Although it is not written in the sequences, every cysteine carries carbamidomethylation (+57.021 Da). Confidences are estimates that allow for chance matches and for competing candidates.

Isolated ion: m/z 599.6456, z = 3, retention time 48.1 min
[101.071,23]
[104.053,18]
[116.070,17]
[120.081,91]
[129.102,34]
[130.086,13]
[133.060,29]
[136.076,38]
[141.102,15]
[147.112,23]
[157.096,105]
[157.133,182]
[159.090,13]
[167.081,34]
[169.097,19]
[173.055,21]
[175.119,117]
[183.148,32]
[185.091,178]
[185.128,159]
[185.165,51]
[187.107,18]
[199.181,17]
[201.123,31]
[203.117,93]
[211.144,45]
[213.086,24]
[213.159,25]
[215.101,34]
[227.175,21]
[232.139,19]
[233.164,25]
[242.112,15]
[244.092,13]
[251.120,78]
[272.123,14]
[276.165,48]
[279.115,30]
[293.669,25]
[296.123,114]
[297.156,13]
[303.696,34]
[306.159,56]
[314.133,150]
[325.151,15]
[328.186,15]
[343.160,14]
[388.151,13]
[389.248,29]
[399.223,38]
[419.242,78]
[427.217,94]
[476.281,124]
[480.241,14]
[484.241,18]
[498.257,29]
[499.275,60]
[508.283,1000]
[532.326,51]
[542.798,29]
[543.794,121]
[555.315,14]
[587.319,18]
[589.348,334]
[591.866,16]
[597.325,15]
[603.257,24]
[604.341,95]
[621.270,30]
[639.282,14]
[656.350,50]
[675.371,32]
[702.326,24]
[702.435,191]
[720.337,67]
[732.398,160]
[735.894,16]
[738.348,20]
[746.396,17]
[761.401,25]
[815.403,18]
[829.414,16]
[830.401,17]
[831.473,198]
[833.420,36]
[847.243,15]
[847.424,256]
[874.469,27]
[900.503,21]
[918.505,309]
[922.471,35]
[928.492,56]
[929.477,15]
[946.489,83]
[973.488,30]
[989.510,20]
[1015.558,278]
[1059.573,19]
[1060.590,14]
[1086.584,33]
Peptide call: FMTGTTVLVDGAQSLTR [very high]
Mods: none | Molecular formula: C77H129N21O26S | Theoretical neutral mass: 1795.9138 Da | Matched intensity: 24% | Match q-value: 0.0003 | Neutral mass: 1795.915 Da | Stretches of unproven order: F1-M2, T3-T6
Assignments: 847.424 = y(8)+, 732.398 = y(7)+, 476.281 = y(4)+, 175.119 = y(1)+, 604.341 = y(5)+, 120.081 = Imm-F, 946.489 = y(9)+, 251.120 = a(2)+, 720.337 = b(7)-H2O+, 928.492 = y(9)-H2O+, 276.165 = y(2)+, 833.420 = b(8)-H2O+, 675.371 = y(6)+, 621.270 = b(6)-H2O+, 279.115 = b(2)+, 389.248 = y(3)+, 293.669 = y(5)-H2O++, 101.071 = Imm-Q, 738.348 = b(7)+, 1059.573 = y(10)+, 104.053 = Imm-M, 587.319 = y(5)-NH3+, 830.401 = y(8)-NH3+, 829.414 = y(8)-H2O+, 929.477 = y(9)-NH3+, 328.186 = int. LVD, 272.123 = int. VDG, 639.282 = b(6)+, 343.160 = int. VDGA, 244.092 = int. DGA

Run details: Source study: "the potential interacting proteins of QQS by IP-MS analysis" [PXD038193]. Origin (species): Arabidopsis thaliana. Experimental condition: material: anthers; time: flower stage 12-15; genotype: wild type; extract: anti-FLAG immunoprecipitation. Proteins were subjected to digestion with trypsin. Fragmentation was carried out by HCD, with LTQ as the instrument.